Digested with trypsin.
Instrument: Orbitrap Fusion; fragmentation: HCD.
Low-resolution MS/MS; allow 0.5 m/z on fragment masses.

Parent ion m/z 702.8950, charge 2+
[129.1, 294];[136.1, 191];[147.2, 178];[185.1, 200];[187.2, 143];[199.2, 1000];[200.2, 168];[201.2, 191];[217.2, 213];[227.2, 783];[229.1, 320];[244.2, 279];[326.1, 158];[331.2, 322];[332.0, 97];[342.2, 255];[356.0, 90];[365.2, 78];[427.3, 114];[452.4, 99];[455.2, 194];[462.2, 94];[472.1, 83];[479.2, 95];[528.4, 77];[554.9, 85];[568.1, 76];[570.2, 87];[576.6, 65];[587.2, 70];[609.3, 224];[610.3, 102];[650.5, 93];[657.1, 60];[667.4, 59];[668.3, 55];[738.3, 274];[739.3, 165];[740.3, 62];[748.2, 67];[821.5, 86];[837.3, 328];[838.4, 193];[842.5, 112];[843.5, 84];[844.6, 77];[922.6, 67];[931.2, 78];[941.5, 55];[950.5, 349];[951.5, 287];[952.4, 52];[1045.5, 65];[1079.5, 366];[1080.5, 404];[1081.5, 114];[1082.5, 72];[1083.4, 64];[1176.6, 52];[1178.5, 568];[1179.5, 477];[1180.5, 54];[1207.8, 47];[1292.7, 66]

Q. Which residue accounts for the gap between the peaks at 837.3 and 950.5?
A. A difference of 113.2 is observed; it matches leucine or isoleucine (L/I), residue mass 113.1.

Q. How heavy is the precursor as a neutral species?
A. The value is 1403.775 Da, the product of (m/z − 1.00728) and 2.

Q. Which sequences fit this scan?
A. LIVELVEFMSPK, 0.99

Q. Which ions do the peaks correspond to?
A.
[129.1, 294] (y(1)-H2O);[136.1, 191] (?);[147.2, 178] (y(1));[185.1, 200] (?);[187.2, 143] (?);[199.2, 1000] (a(2));[200.2, 168] (?);[201.2, 191] (?);[217.2, 213] (?);[227.2, 783] (b(2));[229.1, 320] (?);[244.2, 279] (y(2));[326.1, 158] (b(3));[331.2, 322] (y(3));[332.0, 97] (?);[342.2, 255] (?);[356.0, 90] (?);[365.2, 78] (?);[427.3, 114] (a(4));[452.4, 99] (?);[455.2, 194] (b(4));[462.2, 94] (y(4));[472.1, 83] (?);[479.2, 95] (?);[528.4, 77] (?);[554.9, 85] (?);[568.1, 76] (?);[570.2, 87] (?);[576.6, 65] (?);[587.2, 70] (?);[609.3, 224] (y(5));[610.3, 102] (y(5) M+1);[650.5, 93] (?);[657.1, 60] (?);[667.4, 59] (b(6));[668.3, 55] (?);[738.3, 274] (y(6));[739.3, 165] (y(6) M+1);[740.3, 62] (?);[748.2, 67] (?);[821.5, 86] (?);[837.3, 328] (y(7));[838.4, 193] (y(7) M+1);[842.5, 112] (?);[843.5, 84] (?);[844.6, 77] (?);[922.6, 67] (?);[931.2, 78] (?);[941.5, 55] (?);[950.5, 349] (y(8));[951.5, 287] (?);[952.4, 52] (?);[1045.5, 65] (?);[1079.5, 366] (y(9));[1080.5, 404] (?);[1081.5, 114] (?);[1082.5, 72] (?);[1083.4, 64] (?);[1176.6, 52] (?);[1178.5, 568] (y(10));[1179.5, 477] (y(10) M+1);[1180.5, 54] (?);[1207.8, 47] (?);[1292.7, 66] (?)

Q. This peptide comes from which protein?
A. Peptide-N(4)-(N-acetyl-beta-glucosaminyl)asparagine amidase (ngly1.S, Q08B23), residues 418 to 429 (other genes whose proteins hold it: 1).

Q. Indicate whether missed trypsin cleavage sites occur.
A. None were missed.

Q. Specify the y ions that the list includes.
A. y1, y2, y3, y4, y5, y6, y7, y8, y9 and y10.